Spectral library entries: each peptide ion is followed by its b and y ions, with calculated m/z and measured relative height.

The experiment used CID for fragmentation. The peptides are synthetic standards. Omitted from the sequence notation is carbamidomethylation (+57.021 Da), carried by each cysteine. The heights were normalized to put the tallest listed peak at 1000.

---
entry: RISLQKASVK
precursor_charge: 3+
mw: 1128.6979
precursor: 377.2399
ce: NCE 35
Mz: [147.113, 246.181, 266.676, 270.192, 299.687, 330.706, 333.213, 357.224, 363.735, 387.248, 399.253, 404.250, 442.769, 470.309, 487.306, 492.303, 532.345, 598.367, 660.404, 726.462]
intensity: [205, 77, 77, 128, 333, 154, 641, 539, 77, 77, 231, 820, 231, 795, 436, 385, 641, 1000, 26, 51]
annotation: ["y1", "y2", "y5^2", "b2", "b5^2", "y6^2", "y3", "b3", "b6^2", "y7^2", "b7^2", "y4", "b8^2", "b4", "y9^2", "b9^2", "y5", "b5", "y6", "b6"]

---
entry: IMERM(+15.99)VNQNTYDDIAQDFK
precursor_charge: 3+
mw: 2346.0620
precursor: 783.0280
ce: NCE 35
Mz: [245.132, 294.181, 339.159, 374.174, 388.693, 409.208, 445.715, 509.744, 530.276, 537.267, 557.756, 566.766, 608.304, 617.289, 665.302, 677.311, 698.821, 721.388, 729.331, 756.334, 776.379, 813.848, 835.886, 836.415, 870.390, 890.422, 905.909, 909.404, 951.442, 969.938, 987.455, 1018.481, 1027.451, 1051.976, 1100.985, 1114.505, 1117.496, 1132.524, 1215.553, 1233.571, 1329.596]
intensity: [30, 190, 20, 30, 20, 190, 20, 180, 40, 220, 150, 200, 1000, 740, 30, 130, 260, 210, 150, 390, 180, 270, 20, 310, 350, 210, 130, 20, 760, 180, 50, 340, 200, 300, 180, 600, 80, 130, 180, 40, 80]
annotation: ["b2", "y2", "b5^2", "b3", "b6^2", "y3", "b7^2", "b8^2", "b4", "y4", "y9^2", "b9^2", "y5", "b10^2", "y11^2", "b5", "b11^2", "y6", "y12^2", "b12^2", "b6", "b13^2", "y14^2", "y7", "b14^2", "b7", "b15^2", "y15^2", "y8", "b16^2", "y16^2", "b8", "b17^2", "y17^2", "b18^2", "y9", "y18^2", "b9", "y10", "b10", "y11"]

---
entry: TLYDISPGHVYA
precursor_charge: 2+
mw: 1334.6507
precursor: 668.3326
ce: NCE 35
Mz: [215.139, 253.118, 352.187, 378.202, 422.222, 489.246, 493.229, 542.277, 546.267, 561.267, 606.313, 623.809, 643.320, 693.345, 730.352, 790.398, 843.436, 958.463, 984.479, 1083.547, 1121.526]
intensity: [90, 60, 20, 50, 10, 10, 100, 60, 40, 460, 450, 560, 660, 200, 1000, 20, 120, 190, 20, 140, 340]
annotation: ["b2", "y2", "y3", "b3", "y8^2", "y4", "b4", "b10^2", "y5", "y10^2", "b5", "b11^2", "y6", "b6", "y7", "b7", "y8", "y9", "b9", "b10", "y10"]

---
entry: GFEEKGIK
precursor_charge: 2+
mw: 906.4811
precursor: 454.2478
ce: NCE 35
Mz: [147.113, 205.097, 260.197, 317.218, 334.140, 352.203, 381.195, 425.737, 445.313, 463.182, 574.356, 591.277, 648.299, 703.398, 761.383]
intensity: [70, 240, 20, 140, 60, 110, 30, 220, 1000, 30, 370, 20, 40, 730, 310]
annotation: ["y1", "b2", "y2", "y3", "b3", "y6^2", "b7^2", "y7^2", "y4", "b4", "y5", "b5", "b6", "y6", "b7"]

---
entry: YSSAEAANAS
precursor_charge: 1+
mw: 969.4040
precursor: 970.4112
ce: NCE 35
Mz: [433.204, 538.214, 562.247, 609.251, 633.284, 680.289, 720.316, 794.332, 865.369]
intensity: [20, 40, 30, 60, 10, 150, 20, 240, 1000]
annotation: ["y5", "b5", "y6", "b6", "y7", "b7", "y8", "b8", "b9"]

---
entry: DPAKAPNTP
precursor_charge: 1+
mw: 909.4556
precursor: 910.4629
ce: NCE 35
Mz: [284.124, 412.219, 428.214, 483.256, 499.251, 627.346, 694.352, 698.383, 795.400]
intensity: [10, 50, 40, 140, 70, 50, 10, 50, 1000]
annotation: ["b3", "b4", "y4", "b5", "y5", "y6", "b7", "y7", "b8"]

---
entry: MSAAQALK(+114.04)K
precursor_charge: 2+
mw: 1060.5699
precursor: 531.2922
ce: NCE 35
Mz: [219.080, 290.117, 351.219, 361.154, 386.737, 389.251, 422.256, 458.239, 465.772, 489.213, 502.335, 560.250, 573.372, 673.334, 701.430, 772.468, 843.505, 915.472, 930.537]
intensity: [160, 310, 70, 270, 80, 510, 440, 210, 580, 290, 920, 150, 1000, 200, 750, 610, 500, 560, 200]
annotation: ["b2", "b3", "y5^2", "b4", "y6^2", "y2", "y7^2", "b8^2", "y8^2", "b5", "y3", "b6", "y4", "b7", "y5", "y6", "y7", "b8", "y8"]

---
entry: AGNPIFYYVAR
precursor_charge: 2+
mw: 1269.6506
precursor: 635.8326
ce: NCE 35
Mz: [243.109, 246.156, 340.162, 345.224, 453.246, 508.288, 514.782, 571.803, 600.314, 671.351, 763.377, 818.420, 926.441, 931.504, 1025.509, 1028.556, 1096.546, 1142.599]
intensity: [130, 100, 40, 120, 150, 360, 830, 460, 260, 490, 130, 790, 90, 150, 140, 1000, 100, 10]
annotation: ["b3", "y2", "b4", "y3", "b5", "y4", "y8^2", "y9^2", "b6", "y5", "b7", "y6", "b8", "y7", "b9", "y8", "b10", "y9"]